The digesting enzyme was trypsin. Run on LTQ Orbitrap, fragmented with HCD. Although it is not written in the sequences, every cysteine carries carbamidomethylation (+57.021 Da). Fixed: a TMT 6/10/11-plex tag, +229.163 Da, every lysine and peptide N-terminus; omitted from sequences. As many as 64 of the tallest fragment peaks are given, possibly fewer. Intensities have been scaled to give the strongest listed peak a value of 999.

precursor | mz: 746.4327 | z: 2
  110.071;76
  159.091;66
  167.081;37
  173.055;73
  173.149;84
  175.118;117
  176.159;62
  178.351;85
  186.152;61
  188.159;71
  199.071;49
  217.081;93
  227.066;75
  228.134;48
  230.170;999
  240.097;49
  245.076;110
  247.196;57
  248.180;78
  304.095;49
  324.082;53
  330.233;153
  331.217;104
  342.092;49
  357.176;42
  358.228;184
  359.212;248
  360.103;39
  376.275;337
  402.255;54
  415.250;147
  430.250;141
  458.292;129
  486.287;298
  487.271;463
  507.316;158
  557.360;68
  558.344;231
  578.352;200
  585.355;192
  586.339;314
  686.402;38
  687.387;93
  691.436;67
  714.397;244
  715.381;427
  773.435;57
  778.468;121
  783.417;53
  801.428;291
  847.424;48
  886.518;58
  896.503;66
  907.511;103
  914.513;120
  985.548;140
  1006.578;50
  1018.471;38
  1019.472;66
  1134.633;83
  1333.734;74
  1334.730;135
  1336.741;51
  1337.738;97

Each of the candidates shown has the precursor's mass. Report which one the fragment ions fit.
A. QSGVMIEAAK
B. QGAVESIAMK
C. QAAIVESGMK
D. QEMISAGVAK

Answer: B
For the b and y ions, the match counts are 3 for A, 16 for B, 5 for C and 4 for D.

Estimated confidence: near certain, 99%
Peak identities: 230.170 -> tag ion, 376.275 -> y1, 486.287 -> b3, 801.428 -> b6, 714.397 -> b5, 578.352 -> y3, 585.355 -> b4, 358.228 -> b1, 507.316 -> y2, 330.233 -> a1, 415.250 -> b2, 985.548 -> b8, 458.292 -> a3, 778.468 -> y5, 914.513 -> b7, 907.511 -> y6, 1134.633 -> y9, 557.360 -> a4, 691.436 -> y4, 896.503 -> b7-18, 886.518 -> a7, 773.435 -> a6, 783.417 -> b6-18, 1006.578 -> y7, 228.134 -> int(GAV), 357.176 -> int(GAVE), 686.402 -> a5